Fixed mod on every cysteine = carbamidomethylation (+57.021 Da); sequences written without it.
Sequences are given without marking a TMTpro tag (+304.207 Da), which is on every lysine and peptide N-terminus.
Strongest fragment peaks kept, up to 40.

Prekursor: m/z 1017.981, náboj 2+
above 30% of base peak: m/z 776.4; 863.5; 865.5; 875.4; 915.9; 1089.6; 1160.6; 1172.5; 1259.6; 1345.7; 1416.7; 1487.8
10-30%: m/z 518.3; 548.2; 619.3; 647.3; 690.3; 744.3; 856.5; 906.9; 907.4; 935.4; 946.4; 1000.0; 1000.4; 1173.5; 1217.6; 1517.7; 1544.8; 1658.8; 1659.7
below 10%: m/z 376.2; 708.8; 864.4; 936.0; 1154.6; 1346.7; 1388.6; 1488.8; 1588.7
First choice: AAAEESPEAGQAAGNATGE
Reliability: 0.99
Calculated mass: 2033.9462 Da | Share of listed intensity explained: 74% | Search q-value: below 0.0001 | Neutral mass: 2033.947 Da
Ions assigned:
mz,ion
548.2,y(6)
619.3,y(7)
690.3,y(8)
875.4,y(10)
946.4,y(11)
1172.5,y(13)
1259.6,y(14)
1388.6,y(15)
1517.7,y(16)
1588.7,y(17)
376.2,b(1)
518.3,b(3)
647.3,b(4)
776.4,b(5)
863.5,b(6)
1089.6,b(8)
1160.6,b(9)
1217.6,b(10)
1345.7,b(11)
1416.7,b(12)
1487.8,b(13)
1544.8,b(14)
1658.8,b(15)
1154.6,y(13)-H2O
864.4,b(6) M+1
1173.5,y(13) M+1
1346.7,b(11) M+1
1488.8,b(13) M+1

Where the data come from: The sample was sourced from Streptomyces formicae. Sample details: material: whole-cell biomass; medium: SFM agar; time: 5 days growth. Proteolysis was carried out with trypsin. MS/MS on Orbitrap Eclipse, fragmentation by CID. Fragment masses are of low resolution, good to about 0.5 m/z.